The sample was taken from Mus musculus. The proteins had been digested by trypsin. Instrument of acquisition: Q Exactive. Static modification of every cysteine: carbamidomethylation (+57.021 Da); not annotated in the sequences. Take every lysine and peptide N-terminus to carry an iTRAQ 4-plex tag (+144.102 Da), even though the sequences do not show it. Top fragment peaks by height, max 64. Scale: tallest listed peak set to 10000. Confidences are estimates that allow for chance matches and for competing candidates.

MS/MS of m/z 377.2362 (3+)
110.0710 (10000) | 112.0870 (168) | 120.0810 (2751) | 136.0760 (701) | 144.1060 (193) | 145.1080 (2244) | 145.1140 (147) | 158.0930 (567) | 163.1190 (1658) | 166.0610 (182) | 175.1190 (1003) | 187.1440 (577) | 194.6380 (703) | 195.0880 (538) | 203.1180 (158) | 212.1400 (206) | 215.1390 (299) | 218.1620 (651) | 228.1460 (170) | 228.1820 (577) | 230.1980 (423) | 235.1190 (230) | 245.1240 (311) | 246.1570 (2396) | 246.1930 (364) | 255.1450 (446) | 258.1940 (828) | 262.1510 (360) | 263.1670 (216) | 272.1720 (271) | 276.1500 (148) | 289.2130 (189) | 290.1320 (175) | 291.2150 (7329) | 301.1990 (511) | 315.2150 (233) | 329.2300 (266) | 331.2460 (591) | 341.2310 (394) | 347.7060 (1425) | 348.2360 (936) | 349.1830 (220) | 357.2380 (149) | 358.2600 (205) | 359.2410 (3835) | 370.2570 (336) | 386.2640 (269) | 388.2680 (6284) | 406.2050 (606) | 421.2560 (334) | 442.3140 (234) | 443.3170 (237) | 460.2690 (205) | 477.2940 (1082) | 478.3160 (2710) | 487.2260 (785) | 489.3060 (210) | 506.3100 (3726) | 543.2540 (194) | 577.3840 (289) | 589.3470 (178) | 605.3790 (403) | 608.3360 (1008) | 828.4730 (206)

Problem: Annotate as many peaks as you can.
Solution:
* 110.0710 = imm. H
* 120.0810 = imm. F
* 145.1080 = intact tag
* 194.6380 = y2^2+
* 218.1620 = a1
* 235.1190 = internal HP
* 246.1570 = b1
* 263.1670 = y3^2+
* 291.2150 = y1
* 331.2460 = a2
* 341.2310 = b2-H2O
* 359.2410 = b2
* 370.2570 = y2-H2O
* 388.2680 = y2
* 478.3160 = a3
* 506.3100 = b3
* 577.3840 = a4
* 605.3790 = b4

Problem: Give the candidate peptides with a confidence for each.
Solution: TIFVHPK
Match confidence: confident

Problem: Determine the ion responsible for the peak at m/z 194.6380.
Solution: Assignment for m/z 194.6380: y2^2+, i.e. the last 2 residues (PK), charge 2+.

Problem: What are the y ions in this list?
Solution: y1, y2 and y3.

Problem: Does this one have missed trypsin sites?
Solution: Missed sites: 0.